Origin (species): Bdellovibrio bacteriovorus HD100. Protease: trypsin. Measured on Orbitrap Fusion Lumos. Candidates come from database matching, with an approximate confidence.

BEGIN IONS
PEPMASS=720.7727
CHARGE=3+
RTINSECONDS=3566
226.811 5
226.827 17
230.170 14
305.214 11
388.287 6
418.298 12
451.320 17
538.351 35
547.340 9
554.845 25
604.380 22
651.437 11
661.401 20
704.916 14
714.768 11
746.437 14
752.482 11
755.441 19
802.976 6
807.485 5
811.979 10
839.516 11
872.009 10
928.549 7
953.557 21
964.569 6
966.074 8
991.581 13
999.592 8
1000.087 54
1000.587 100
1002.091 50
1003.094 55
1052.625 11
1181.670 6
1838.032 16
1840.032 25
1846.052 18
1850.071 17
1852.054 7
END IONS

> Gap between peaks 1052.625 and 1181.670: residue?
That is a gap of 129.045, so it matches glutamate (E) (residue mass 129.043).

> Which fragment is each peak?
cleaved tag	305.214
b1	418.298
y1	451.320
y2	538.351
b2	547.340
b4++	554.845
b5++	604.380
y3	651.437
b6++	661.401
b7++	704.916
p-H2O+++	714.768
b8-H2O++	746.437
y4	752.482
b8++	755.441
b9-H2O++	802.976
y9++	807.485
b9++	811.979
y5	839.516
y10++	872.009
y6	953.557
y7	1052.625
y8	1181.670

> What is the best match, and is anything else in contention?
  [+304.2071]-LEK[+304.2071]EVNSTISK[+304.2071] | 0.99

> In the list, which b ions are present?
b1, b2, b4, b5, b6, b7, b8 and b9.

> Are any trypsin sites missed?
Missed sites: 1, after K3.

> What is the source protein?
Putative actin-binding protein (Bd0697, Q6MPZ1), residues 86 to 96.